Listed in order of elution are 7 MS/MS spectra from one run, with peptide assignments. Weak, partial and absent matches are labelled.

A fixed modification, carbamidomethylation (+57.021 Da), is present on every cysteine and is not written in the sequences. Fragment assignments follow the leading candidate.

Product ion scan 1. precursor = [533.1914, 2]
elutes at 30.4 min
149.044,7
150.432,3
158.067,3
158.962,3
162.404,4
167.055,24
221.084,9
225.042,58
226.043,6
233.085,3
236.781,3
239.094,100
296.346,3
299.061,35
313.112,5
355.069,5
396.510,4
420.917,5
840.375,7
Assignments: no assignments
Best hit: not identified

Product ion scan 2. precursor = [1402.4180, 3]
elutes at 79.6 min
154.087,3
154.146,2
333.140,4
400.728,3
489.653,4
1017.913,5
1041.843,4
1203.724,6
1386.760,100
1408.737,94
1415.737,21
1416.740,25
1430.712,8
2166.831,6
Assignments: no assignments
Best hit: none found

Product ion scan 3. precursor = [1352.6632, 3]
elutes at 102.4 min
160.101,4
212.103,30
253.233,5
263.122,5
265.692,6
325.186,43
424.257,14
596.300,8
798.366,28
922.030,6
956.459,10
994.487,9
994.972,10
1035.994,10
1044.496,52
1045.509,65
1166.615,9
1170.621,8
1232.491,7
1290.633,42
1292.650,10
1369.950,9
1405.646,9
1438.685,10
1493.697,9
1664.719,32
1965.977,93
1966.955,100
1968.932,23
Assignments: no assignments
Best hit: none found

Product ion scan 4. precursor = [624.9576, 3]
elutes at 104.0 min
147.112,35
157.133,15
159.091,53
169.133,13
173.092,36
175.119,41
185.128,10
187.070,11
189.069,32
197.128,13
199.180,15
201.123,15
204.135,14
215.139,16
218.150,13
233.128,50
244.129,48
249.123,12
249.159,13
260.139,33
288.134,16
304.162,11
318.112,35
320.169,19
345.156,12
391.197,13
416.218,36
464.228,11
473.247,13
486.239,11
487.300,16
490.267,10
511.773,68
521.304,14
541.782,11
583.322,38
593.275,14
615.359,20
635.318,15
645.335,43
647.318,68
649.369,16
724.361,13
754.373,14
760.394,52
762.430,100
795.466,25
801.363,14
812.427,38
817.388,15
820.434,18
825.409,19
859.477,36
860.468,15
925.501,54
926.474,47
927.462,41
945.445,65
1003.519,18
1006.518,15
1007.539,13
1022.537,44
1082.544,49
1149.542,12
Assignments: no assignments
Best hit: no peptide assigned

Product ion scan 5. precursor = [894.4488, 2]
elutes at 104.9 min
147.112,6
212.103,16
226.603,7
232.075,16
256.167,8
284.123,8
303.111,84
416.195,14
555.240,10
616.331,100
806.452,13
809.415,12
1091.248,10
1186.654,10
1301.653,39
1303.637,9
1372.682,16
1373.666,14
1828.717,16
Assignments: no assignments
Best hit: no reliable match

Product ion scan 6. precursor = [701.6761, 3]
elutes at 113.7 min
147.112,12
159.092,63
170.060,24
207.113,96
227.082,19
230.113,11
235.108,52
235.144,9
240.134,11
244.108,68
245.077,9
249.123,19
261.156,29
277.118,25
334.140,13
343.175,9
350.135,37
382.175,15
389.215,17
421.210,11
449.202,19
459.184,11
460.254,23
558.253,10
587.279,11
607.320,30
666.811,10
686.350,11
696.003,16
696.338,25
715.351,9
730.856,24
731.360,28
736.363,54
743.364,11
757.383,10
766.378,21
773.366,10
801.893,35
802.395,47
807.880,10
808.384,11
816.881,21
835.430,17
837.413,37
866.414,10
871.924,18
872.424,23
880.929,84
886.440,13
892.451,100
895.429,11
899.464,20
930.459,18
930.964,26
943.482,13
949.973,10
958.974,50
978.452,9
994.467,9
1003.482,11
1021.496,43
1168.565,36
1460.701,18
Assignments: no assignments
Best hit: unassigned
Seems to contain ions of: SFFEGVEFAQGGK, charge 2, m/z 701.84; its peaks: y1 147.112, b2 235.108, y3 261.156, b3 382.175, y4 389.215, y5 460.254, y6 607.320, y7 736.363, y8 835.430, y9 892.451, y10 1021.496, y11 1168.565

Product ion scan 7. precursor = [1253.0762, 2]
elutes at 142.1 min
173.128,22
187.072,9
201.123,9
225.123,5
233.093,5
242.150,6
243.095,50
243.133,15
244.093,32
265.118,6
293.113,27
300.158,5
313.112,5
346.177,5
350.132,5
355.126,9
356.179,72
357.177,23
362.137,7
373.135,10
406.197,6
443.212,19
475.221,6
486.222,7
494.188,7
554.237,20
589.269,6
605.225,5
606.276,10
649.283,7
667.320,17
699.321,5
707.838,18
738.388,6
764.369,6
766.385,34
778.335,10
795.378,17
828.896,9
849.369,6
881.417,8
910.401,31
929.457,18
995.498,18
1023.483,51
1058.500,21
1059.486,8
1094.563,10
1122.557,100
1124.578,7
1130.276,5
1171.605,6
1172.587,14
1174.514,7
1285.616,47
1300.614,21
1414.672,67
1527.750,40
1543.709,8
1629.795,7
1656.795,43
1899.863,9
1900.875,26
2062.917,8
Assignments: no assignments
Best hit: no confident match

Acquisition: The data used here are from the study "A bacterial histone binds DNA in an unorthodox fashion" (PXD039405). Recorded for this sample: organism: Bdellovibrio bacteriovorus; material: cells; extract: whole cell extract; method: Q Exactive, HCD, 120 min gradient. The peptides come from proteins digested with trypsin. Fragment ions were generated by HCD.